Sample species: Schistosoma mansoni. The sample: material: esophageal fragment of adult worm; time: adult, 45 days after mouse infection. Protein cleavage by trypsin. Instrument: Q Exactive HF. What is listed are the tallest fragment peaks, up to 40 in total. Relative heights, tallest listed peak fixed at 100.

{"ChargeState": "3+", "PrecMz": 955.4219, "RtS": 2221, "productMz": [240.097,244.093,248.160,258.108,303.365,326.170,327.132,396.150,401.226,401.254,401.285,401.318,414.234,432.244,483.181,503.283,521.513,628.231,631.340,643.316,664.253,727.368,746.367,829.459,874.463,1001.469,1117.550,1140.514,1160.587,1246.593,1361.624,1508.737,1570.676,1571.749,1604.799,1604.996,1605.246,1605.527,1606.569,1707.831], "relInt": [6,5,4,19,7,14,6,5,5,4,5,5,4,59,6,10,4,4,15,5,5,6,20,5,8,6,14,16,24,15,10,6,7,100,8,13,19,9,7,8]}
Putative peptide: STSSSSYYTAEEPIDENEKDQAPSTK (confidence 0.90)
Mods: none | Formula: C119H182N30O52 | Precursor mass error: -2.8 ppm | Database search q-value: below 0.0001 | Order not fixed by the main ion series: S1-Y8, T9-E12, P13-I14, N17-E18, P23-S24, T25-K26
Peak labels: 244.093 int. EN, 248.160 y2, 258.108 b3-H2O, 326.170 int. PID, 327.132 int. YY, 414.234 y4-H2O, 432.244 y4, 503.283 y5, 631.340 y6, 746.367 y7, 874.463 y8, 1001.469 y18++, 1117.550 y10, 1246.593 y11, 1361.624 y12, 1571.749 y14